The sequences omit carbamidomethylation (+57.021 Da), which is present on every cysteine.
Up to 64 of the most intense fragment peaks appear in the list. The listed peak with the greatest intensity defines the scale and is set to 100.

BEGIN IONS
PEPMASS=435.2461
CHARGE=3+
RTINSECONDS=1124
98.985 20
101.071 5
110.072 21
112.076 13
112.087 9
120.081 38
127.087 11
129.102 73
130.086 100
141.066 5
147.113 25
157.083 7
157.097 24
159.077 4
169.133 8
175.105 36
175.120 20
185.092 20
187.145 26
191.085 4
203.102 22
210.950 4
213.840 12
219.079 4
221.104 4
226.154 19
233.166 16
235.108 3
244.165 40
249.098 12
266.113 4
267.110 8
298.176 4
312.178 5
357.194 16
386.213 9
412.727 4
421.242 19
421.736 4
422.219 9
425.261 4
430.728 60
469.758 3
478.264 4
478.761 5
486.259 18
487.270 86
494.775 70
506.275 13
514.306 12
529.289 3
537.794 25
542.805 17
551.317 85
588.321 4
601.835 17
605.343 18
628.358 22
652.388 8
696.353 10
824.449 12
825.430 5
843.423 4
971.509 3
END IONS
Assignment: TTLFGRNPNRK - 99%
Elemental formula: C56H94N20O16
Precursor error: +0.6 ppm
Explained intensity: 51%
Bonds covered: 7 of 10
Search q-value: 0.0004
From protein: V-type proton ATPase subunit E (DPMN_054015, A0A9D4HSQ5)
Location: 215-225
Order taken from the database: G5-R6, P8-R10
Fragment assignments: 112.087 -> imm R-NH3; 120.081 -> imm F; 129.102 -> y(1)-H2O+; 130.086 -> y(1)-NH3+; 147.113 -> y(1)+; 175.105 -> a(2)+; 185.092 -> b(2)-H2O+; 203.102 -> b(2)+; 298.176 -> b(3)-H2O+; 412.727 -> y(7)-NH3++; 421.242 -> y(7)++; 486.259 -> y(8)-NH3++; 494.775 -> y(8)++; 514.306 -> y(4)+; 542.805 -> y(9)-NH3++; 551.317 -> y(9)++; 601.835 -> y(10)++; 628.358 -> y(5)+; 824.449 -> y(7)-NH3+; 971.509 -> y(8)-NH3+

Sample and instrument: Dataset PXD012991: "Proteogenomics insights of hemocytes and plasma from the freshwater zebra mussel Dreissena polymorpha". Taxon: Dreissena polymorpha. The proteins had been digested by trypsin. These spectra were measured on Q Exactive.